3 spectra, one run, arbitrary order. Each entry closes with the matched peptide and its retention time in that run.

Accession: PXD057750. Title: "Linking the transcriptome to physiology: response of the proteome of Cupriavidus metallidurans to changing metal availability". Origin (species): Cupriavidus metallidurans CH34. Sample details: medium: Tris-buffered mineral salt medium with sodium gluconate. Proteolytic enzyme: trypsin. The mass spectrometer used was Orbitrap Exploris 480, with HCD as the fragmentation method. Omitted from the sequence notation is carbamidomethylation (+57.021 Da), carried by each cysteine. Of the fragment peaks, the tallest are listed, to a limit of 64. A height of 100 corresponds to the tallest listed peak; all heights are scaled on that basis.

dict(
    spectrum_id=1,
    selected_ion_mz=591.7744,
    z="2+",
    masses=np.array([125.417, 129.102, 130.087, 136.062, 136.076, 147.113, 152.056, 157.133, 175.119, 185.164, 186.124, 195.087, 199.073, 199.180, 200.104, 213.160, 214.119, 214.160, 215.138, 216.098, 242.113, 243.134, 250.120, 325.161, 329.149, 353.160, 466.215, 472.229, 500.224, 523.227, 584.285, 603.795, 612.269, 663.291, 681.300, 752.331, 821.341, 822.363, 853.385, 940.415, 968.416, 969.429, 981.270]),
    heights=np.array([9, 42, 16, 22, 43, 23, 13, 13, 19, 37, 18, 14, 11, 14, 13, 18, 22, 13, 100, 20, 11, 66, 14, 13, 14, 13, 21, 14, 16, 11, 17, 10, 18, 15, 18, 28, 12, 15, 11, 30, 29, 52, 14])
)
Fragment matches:
| m/z | ion |
|---|---|
| 329.15 | y2 |
| 466.22 | y3 |
| 523.23 | y4 |
| 681.30 | y6 |
| 752.33 | y7 |
| 853.39 | y8 |
| 940.42 | y9 |
| 243.13 | b2 |
| 663.29 | y6-18 |
| 215.14 | a2 |
| 216.10 | internal-GTG |
| 353.16 | internal-GTGH |
| 136.08 | imm Y |
Interpretation: LESTAGTGHFY
Conf.: confident
Alternative assignments: none found
Eluted at 44.7 min

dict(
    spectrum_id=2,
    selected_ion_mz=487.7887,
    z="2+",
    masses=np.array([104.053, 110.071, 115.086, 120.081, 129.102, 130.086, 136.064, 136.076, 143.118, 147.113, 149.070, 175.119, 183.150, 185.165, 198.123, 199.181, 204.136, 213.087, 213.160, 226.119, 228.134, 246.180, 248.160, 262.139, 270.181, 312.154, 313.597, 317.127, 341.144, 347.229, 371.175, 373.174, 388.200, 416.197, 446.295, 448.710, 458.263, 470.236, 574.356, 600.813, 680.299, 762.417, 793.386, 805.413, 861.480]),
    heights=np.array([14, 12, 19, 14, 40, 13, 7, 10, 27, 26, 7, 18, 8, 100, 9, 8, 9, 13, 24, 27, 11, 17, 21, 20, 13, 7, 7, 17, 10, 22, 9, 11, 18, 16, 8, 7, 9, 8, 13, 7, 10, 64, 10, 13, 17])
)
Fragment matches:
| m/z | ion |
|---|---|
| 147.11 | y1 |
| 248.16 | y2 |
| 347.23 | y3 |
| 446.30 | y4 |
| 574.36 | y6 |
| 762.42 | y8 |
| 861.48 | y9 |
| 213.16 | b2 |
| 270.18 | b3 |
| 129.10 | y1-18 |
| 130.09 | y1-17 |
| 185.17 | a2 |
| 228.13 | internal-GAV |
| 317.13 | internal-GMGA |
| 104.05 | imm M |
Interpretation: IVGMGAVVTK
Conf.: confident
Alternative assignments: none found
Eluted at 63.9 min

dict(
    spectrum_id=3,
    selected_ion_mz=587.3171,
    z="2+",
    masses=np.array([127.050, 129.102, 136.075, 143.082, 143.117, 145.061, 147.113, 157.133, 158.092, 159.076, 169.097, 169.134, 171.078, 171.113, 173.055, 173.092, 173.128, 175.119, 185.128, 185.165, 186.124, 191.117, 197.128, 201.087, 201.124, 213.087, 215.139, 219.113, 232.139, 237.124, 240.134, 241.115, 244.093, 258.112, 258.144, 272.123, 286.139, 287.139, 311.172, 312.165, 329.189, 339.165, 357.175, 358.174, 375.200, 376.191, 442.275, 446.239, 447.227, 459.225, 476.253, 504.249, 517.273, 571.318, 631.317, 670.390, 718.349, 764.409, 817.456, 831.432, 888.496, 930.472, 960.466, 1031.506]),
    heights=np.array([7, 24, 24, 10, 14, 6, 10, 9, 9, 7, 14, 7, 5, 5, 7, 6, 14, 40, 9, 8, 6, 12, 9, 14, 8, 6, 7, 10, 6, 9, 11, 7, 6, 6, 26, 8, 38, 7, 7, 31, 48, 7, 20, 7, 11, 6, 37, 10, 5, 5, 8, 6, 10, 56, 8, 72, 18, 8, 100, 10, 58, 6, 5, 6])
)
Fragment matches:
| m/z | ion |
|---|---|
| 175.12 | y1 |
| 232.14 | y2 |
| 329.19 | y3 |
| 442.28 | y4 |
| 571.32 | y5 |
| 670.39 | y6 |
| 817.46 | y7 |
| 888.50 | y8 |
| 173.06 | b2 |
| 286.14 | b3 |
| 357.18 | b4 |
| 504.25 | b5 |
| 158.09 | y1-17 |
| 312.17 | y3-17 |
| 339.17 | b4-18 |
| 145.06 | a2 |
| 258.14 | a3 |
| 476.25 | a5 |
| 143.12 | internal-GL-28 |
| 157.13 | internal-LA-28 |
| 171.11 | internal-GL |
| 185.13 | internal-LA |
| 191.12 | internal-AF-28 |
| 219.11 | internal-AF |
Interpretation: N(deam)GLAFVELPGR
Conf.: confident
Alternative assignments: none found
Eluted at 110.5 min